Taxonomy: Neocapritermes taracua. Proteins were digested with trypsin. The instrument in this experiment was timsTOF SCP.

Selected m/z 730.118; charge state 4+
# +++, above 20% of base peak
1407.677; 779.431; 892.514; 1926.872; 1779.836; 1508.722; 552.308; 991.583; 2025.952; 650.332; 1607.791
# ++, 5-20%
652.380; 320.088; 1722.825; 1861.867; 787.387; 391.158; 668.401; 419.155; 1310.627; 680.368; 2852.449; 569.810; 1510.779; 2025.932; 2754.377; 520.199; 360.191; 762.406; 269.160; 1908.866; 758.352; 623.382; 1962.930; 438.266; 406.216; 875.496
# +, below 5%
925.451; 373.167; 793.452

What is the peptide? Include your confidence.
VPLGANVQIVM[+15.9949]GDVTPASDLHHPFHLH
Est. probability: 99%
Alternative assignments: none close

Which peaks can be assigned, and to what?
- 269.160: y2
- 406.216: y3
- 650.332: y5
- 787.387: y6
- 1310.627: y11
- 1407.677: y12
- 1508.722: y13
- 1607.791: y14
- 1722.825: y15
- 1779.836: y16
- 1926.872: y17
- 2025.952: y18
- 438.266: b5
- 552.308: b6
- 779.431: b8
- 892.514: b9
- 991.583: b10
- 1510.779: b15
- 1908.866: y17-H2O
- 2754.377: y26-CH4SO
- 762.406: b8-NH3
- 875.496: b9-NH3
- 320.088: internal-M[+15.9949]GD
- 360.191: internal-IVM[+15.9949]
- 373.167: internal-GDVT
- 419.155: internal-VM[+15.9949]GD

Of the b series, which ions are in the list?
b5, b6, b8, b9, b10 and b15.

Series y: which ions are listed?
y2, y3, y5, y6, y11, y12, y13, y14, y15, y16, y17 and y18.

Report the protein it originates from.
Laccase BP76 (A0A0S3AND7), residues 522 to 548.